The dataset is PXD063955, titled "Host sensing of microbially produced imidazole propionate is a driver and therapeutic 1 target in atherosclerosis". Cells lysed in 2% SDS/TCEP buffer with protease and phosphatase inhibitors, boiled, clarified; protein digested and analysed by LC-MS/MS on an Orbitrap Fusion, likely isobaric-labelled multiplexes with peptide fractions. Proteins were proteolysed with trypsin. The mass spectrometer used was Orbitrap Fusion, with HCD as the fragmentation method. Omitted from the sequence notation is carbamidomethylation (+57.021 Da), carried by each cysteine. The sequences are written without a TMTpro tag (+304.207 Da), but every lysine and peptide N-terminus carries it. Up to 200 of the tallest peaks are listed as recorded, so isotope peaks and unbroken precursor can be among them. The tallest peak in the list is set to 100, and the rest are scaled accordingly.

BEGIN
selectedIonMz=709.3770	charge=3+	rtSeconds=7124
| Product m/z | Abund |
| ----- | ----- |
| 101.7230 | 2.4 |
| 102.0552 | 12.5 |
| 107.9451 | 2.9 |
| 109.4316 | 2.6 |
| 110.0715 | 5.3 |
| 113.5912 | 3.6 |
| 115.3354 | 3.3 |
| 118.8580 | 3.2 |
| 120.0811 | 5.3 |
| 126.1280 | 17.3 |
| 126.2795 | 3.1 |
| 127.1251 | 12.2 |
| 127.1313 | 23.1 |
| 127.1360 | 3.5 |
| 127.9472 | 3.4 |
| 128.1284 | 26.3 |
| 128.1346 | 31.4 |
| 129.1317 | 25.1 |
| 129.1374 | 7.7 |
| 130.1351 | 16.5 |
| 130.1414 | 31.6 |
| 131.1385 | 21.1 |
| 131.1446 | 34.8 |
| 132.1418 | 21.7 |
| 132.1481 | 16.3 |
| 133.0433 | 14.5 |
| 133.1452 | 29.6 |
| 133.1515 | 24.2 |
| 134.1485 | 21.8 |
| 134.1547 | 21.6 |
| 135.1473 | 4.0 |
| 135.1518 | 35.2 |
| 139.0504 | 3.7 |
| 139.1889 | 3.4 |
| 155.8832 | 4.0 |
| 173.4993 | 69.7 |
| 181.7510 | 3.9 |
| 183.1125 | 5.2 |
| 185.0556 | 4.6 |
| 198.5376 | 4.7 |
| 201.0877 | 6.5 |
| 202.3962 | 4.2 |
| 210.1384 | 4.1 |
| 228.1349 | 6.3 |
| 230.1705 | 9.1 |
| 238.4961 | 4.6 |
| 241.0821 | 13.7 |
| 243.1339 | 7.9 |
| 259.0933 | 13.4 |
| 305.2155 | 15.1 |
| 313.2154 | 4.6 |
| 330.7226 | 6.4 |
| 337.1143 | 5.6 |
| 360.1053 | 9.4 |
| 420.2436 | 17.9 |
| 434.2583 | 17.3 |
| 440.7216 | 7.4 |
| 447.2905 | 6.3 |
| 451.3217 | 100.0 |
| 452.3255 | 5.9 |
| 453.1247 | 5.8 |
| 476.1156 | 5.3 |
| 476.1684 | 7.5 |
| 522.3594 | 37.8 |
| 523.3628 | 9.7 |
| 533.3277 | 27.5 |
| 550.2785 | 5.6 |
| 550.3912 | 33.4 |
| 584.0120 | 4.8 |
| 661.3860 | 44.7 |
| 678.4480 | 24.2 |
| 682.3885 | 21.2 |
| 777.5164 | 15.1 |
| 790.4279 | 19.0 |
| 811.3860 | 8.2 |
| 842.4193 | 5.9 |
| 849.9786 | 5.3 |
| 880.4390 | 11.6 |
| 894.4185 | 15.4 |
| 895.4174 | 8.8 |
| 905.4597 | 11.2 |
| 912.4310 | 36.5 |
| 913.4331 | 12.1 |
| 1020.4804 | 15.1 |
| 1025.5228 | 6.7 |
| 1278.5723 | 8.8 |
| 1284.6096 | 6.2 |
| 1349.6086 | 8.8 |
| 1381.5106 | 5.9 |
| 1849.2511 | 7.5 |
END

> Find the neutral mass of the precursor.
In daltons, 2125.109, from (m/z − 1.00728) × 3.

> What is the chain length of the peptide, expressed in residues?
The peptide has 13 residues.

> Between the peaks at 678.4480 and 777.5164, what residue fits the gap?
They sit 99.0684 apart, and that matches valine (V) (residue mass 99.0684).

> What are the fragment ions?
* 451.3217 = y1
* 550.3912 = y2
* 678.4480 = y3
* 777.5164 = y4
* 420.2436 = b1
* 533.3277 = b2
* 661.3860 = b3
* 790.4279 = b4
* 905.4597 = b5
* 1020.4804 = b6
* 1278.5723 = b8
* 1349.6086 = b9
* 201.0877 = internal EA
* 228.1349 = internal VQ
* 241.0821 = internal EE-18
* 259.0933 = internal EE
* 360.1053 = internal EN(+0.98)D
* 102.0552 = immonium E
* 305.2155 = whole tag
* 126.1280 = reporter
* 127.1251 = reporter
* 127.1313 = reporter
* 127.1360 = reporter
* 128.1284 = reporter
* 128.1346 = reporter
* 129.1317 = reporter
* 129.1374 = reporter
* 130.1351 = reporter
* 130.1414 = reporter
* 131.1385 = reporter
* 131.1446 = reporter
* 132.1418 = reporter
* 132.1481 = reporter
* 133.1452 = reporter
* 133.1515 = reporter
* 134.1485 = reporter
* 134.1547 = reporter
* 135.1473 = reporter
* 135.1518 = reporter
* 452.3255 = y1 13C

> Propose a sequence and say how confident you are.
1. DIQEN(+0.98)DEEAVQVK	0.99

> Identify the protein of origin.
26S proteasome non-ATPase regulatory subunit 11 (Psmd11, Q8BG32), residues 34 to 46.

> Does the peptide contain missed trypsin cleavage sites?
No, none.

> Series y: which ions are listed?
y1, y2, y3 and y4.